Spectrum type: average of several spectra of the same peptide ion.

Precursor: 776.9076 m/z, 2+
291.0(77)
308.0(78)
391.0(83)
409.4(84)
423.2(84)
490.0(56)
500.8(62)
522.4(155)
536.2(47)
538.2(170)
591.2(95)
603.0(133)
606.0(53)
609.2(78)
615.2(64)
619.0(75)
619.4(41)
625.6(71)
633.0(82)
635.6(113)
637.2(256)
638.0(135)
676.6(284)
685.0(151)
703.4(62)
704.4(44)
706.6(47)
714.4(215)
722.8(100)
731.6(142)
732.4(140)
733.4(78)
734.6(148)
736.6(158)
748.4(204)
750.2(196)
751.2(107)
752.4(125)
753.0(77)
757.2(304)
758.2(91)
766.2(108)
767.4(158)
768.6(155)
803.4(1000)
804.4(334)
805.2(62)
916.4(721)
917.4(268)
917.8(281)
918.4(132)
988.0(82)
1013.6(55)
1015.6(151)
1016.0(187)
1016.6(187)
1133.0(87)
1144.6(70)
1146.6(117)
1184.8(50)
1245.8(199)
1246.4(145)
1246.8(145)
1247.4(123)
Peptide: FC(cam)DDVLPALLVYK
Estimated confidence: almost certain, 99%
Elemental formula: C73H113N15O20S; Matched intensity: 45%; Order not fixed by the main ion series: V11-K13
Identified fragments: {"803.4": "y7", "916.4": "y8", "804.4": "y7 iso1", "917.4": "y8 iso1", "637.2": "b5", "1245.8": "y11", "750.2": "b6", "538.2": "b4", "522.4": "y4", "1015.6": "y9", "635.6": "y5", "751.2": "b6 iso1", "423.2": "b3", "409.4": "y3", "609.2": "a5", "308.0": "b2", "619.0": "b5-H2O", "1144.6": "b10", "703.4": "y12++", "1013.6": "b9-H2O", "706.6": "y6"}

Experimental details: Material from Danio rerio was analysed. These are CID spectra. Expect fragment mass errors of up to 0.5 m/z.